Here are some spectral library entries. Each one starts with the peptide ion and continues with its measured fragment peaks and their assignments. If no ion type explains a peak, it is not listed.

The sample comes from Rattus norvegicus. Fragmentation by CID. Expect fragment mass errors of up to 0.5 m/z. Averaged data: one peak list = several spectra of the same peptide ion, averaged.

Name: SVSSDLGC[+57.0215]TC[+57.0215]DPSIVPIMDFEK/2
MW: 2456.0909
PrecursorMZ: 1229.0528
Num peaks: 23
669.40 6 y5+
879.40 100 y7+
880.50 31 y7+ M+1
978.50 46 y8+
979.50 16 y8+ M+1
991.60 7 y17++
1136.30 10 y20++
1164.50 5 b11-H2O+
1182.40 43 b11+
1183.40 16 b11+ M+1
1275.70 53 y11+
1276.70 33 y11+ M+1
1390.70 8 y12+
1391.80 6 y12+ M+1
1461.50 10 b14-H2O+
1479.70 17 b14+
1480.50 16 b14+ M+1
1578.60 40 b15+
1579.70 21 b15+ M+1
1651.80 6 y14+
1652.70 4 y14+ M+1
1868.90 9 y16+
1870.00 9 y16+ M+1
Match probability: 99%